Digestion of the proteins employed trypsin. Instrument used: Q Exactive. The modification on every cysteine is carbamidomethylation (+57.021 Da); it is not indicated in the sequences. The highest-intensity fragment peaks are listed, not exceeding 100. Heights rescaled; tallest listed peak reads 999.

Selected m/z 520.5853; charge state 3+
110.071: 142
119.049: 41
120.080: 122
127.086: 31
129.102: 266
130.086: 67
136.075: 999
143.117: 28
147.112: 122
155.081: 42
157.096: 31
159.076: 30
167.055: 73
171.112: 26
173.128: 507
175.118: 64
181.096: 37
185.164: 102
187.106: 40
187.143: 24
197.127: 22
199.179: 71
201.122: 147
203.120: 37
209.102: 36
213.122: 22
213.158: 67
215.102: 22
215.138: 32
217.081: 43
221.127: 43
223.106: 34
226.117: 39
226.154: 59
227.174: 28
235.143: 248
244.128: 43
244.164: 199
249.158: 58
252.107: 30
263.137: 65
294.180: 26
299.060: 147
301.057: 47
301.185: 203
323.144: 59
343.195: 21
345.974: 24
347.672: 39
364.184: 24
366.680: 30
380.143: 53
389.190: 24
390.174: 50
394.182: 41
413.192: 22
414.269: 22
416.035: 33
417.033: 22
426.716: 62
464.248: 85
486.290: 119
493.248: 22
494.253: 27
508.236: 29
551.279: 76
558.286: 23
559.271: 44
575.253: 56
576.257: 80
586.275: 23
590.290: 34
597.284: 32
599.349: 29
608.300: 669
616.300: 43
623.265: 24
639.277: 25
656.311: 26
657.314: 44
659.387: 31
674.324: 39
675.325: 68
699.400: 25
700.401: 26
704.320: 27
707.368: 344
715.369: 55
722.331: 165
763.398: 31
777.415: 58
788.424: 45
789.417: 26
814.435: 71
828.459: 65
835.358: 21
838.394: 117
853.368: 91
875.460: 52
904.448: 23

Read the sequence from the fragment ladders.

Precursor: m/z 520.5853; charge: 3+; neutral mass: 1558.734 Da.

The y ladder begins at 19.018 (water plus a proton) and is read from the C-terminus:
y1 147.112: +128.094 = K
y2 244.164: +97.052 = P
y3 301.185: +57.021 = G
y4 464.248: +163.063 = Y
y5 551.279: +87.031 = S
y6 608.300: +57.021 = G
y7 707.368: +99.068 = V
MH+ - last y ion: 852.37 = a gap of unknown composition

The b ions, taken from the N-terminus, build up from a proton (1.007):
b2 215.102: +214.095 = a gap that may be D + V (this step gives no order)
b3 343.195: +128.093 = K
b5 559.271: +216.076 = a gap that may be D + T, or E + S (this step gives no order)
b6 722.331: +163.060 = Y
b7 853.368: +131.037 = M

So far the sequence reads {214.095}K{216.076}YMVGSYGPK, with masses in place of the unread parts.

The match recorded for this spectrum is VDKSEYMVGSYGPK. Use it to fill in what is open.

214.095 = VD (calculated 214.095)
216.076 = SE (calculated 216.075)
Calculated mass 1558.734 Da; observed 1558.734 Da.

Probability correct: 99%
Fragment annotation: 147.112 [y1+]; 244.164 [y2+]; 301.185 [y3+]; 464.248 [y4+]; 551.279 [y5+]; 608.300 [y6+]; 707.368 [y7+]; 215.102 [b2+]; 343.195 [b3+]; 559.271 [b5+]; 722.331 [b6+]; 853.368 [b7+]; 129.102 [y1-H2O+]; 130.086 [y1-NH3+]; 226.154 [y2-H2O+]; 590.290 [y6-H2O+]; 704.320 [b6-H2O+]; 835.358 [b7-H2O+]; 187.106 [a2+]; 127.086 [int(GP-CO)]; 155.081 [int(GP)]; 157.096 [int(VG)]; 217.081 [int(SE)]; 244.128 [int(DK)]; 380.143 [int(SEY)]; 508.236 [int(KSEY)]; 136.075 [Imm-Y]